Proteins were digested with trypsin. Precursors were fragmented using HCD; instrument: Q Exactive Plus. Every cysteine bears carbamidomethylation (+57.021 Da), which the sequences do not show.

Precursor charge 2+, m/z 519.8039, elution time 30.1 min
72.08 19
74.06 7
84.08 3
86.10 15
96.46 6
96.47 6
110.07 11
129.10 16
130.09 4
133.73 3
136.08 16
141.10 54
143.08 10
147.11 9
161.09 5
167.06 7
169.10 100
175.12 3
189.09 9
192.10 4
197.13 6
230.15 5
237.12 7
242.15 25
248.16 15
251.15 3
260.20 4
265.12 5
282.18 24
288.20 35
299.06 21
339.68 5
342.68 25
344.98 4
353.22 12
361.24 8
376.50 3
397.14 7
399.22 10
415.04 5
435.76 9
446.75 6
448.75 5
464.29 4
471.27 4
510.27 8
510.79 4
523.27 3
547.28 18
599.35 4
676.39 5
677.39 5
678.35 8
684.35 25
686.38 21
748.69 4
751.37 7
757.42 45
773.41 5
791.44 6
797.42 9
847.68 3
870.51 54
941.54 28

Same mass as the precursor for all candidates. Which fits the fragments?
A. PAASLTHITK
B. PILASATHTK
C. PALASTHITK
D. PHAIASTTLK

PALASTHITK (C). Matched b and y ion counts: 13 for A, 6 for B, 17 for C and 8 for D.

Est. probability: 99%
Fragment assignments:
  147.11 y1+
  248.16 y2+
  361.24 y3+
  599.35 y5+
  686.38 y6+
  757.42 y7+
  870.51 y8+
  435.76 y8++
  941.54 y9+
  471.27 y9++
  169.10 b2+
  282.18 b3+
  353.22 b4+
  678.35 b7+
  339.68 b7++
  791.44 b8+
  446.75 b9++
  129.10 y1-H2O+
  130.09 y1-NH3+
  230.15 y2-H2O+
  141.10 a2+
  510.79 parent-H2O++
  161.09 int ST-CO
  189.09 int ST
  74.06 imm. T
  84.08 imm. K-NH3
  86.10 imm. L/I
  110.07 imm. H